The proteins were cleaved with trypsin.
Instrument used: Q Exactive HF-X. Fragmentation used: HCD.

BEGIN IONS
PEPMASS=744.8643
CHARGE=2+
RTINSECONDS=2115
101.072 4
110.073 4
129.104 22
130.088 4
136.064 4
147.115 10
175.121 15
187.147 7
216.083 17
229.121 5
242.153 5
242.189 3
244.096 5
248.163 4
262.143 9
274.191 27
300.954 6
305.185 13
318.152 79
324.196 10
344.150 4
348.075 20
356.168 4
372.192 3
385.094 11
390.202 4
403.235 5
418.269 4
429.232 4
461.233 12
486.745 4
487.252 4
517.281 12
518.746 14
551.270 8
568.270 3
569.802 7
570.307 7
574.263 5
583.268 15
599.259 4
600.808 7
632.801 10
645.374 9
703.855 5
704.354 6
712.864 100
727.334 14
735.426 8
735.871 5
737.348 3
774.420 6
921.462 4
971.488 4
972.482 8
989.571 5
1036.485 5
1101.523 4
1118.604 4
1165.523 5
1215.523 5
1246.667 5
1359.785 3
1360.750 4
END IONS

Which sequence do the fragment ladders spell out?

Since the precursor at m/z 744.8643 has charge 2+, its neutral mass is 1487.714 Da.

y ions: C-terminus first, starting mass water plus a proton (19.018):
y1 175.121: +156.103 = R
y2 274.191: +99.070 = V
y3 403.235: +129.044 = E
y4 517.281: +114.046 = N
y5 645.374: +128.093 = K
y6 774.420: +129.046 = E
y7 921.462: +147.042 = M(+15.99)
y8 1036.485: +115.023 = D
y9 1165.523: +129.038 = E
Delta mass, final y ion to intact peptide (MH+): 323.20 = residues left unassigned

With a proton (1.007) as the starting point, the b ladder from the N-terminus reads:
b 324.196: +323.189 = residues left unassigned
b 568.270: +244.074 = a gap that could be D + E, or M(+15.99) + P

Result: <323.189>EDM[Oxidation]EKNEVR, incomplete where a mass is shown.

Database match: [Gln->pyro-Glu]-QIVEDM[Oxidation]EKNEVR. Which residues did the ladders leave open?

323.189 Da is [Gln->pyro-Glu]-QIV, whose residues add up to 323.185.
The whole peptide comes to 1487.693 Da, against 1487.714 measured.

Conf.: 99%
Peaks accounted for: y1 (175.12), y2 (274.19), y3 (403.24), y4 (517.28), y5 (645.37), y6 (774.42), y7 (921.46), y7++ (461.23), y8 (1036.49), y8++ (518.75), y9 (1165.52), y9++ (583.27), y10++ (632.80), b3 (324.20), b5 (568.27), y7-CH4SO++ (429.23), y8-CH4SO (972.48), y8-CH4SO++ (486.75), y9-CH4SO (1101.52), y9-CH4SO++ (551.27), y9-H2O++ (574.26), y10-CH4SO++ (600.81), b10-H2O++ (599.26), p-CH4SO++ (712.86), int VED (344.15), int EKN (372.19), immonium Q (101.07)